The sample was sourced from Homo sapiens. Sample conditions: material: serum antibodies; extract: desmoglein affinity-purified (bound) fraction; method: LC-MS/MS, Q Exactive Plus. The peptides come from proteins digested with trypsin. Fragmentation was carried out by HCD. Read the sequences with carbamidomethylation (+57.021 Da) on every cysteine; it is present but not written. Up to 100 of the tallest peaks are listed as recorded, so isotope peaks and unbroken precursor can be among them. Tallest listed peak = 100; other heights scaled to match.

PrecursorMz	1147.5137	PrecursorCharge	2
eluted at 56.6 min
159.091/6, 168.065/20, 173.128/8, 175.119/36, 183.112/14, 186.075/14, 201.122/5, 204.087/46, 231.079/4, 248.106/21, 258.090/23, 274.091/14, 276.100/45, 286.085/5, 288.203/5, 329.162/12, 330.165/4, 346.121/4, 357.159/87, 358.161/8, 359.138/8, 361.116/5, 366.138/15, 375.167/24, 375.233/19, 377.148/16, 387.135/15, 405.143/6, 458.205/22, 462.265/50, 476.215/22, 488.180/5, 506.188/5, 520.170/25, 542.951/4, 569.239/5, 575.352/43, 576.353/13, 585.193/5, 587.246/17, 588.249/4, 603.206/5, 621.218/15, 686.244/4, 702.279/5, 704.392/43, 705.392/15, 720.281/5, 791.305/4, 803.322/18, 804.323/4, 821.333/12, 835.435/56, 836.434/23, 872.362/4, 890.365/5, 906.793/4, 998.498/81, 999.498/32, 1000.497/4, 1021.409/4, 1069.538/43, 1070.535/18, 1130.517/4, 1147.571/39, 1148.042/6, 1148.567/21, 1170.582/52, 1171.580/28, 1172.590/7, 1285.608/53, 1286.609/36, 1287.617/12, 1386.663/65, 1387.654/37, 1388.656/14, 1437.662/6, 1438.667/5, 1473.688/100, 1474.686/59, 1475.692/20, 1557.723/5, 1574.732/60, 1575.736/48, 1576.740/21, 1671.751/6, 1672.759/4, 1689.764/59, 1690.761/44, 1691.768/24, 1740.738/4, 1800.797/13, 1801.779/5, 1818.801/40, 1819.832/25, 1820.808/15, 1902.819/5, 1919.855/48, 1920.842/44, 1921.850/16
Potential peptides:
#1 [Carbamyl]-VTMTEDTSTDTAYMELSSLR, 0.99
Mods: carbamylation on the N-terminus | Elemental formula: C93H152N24O39S2 | Calculated mass: 2293.0090 Da | Explained intensity: 75% | Bond coverage: 17 of 19 | Protein: Immunoglobulin heavy variable 1-24 (IGHV1-24, A0A0C4DH33) | Residues: 87-106 | Organism: Homo sapiens
Peaks accounted for:
1473.688 y13
357.159 b3-H2O
998.498 y8
1386.663 y12
1574.732 y14
1689.764 y15
1474.686 y13 isotope
835.435 y7
1285.608 y11
1170.582 y10
462.265 y4
1919.855 y17
1575.736 y14 isotope
1920.842 y17 isotope
1690.761 y15 isotope
1069.538 y9
704.392 y6
575.352 y5
1818.801 y16
1286.609 y11 isotope
175.119 y1
999.498 y8 isotope
1171.580 y10 isotope
375.167 b3
1691.768 y15 2nd isotope
836.434 y7 isotope
458.205 b4-H2O
476.215 b4
1576.740 y14 2nd isotope
1475.692 y13 2nd isotope
375.233 y3
1070.535 y9 isotope
803.322 b7-H2O
587.246 b5-H2O
1921.850 y17 2nd isotope
705.392 y6 isotope
183.112 internal-LS-H2O
1800.797 y16-H2O
576.353 y5 isotope
821.333 b7
1287.617 y11 2nd isotope
358.161 b3-H2O isotope
173.128 internal-LS-CO
1172.590 y10 2nd isotope
1671.751 y15-H2O
1557.723 y14-NH3
288.203 y2
702.279 b6-H2O
720.281 b6
890.365 b8-H2O
1902.819 y17-NH3
201.122 internal-LS
1672.759 y15-H2O isotope
804.323 b7-H2O isotope
346.121 internal-TED
330.165 internal-ELS
1000.497 y8 2nd isotope
588.249 b5-H2O isotope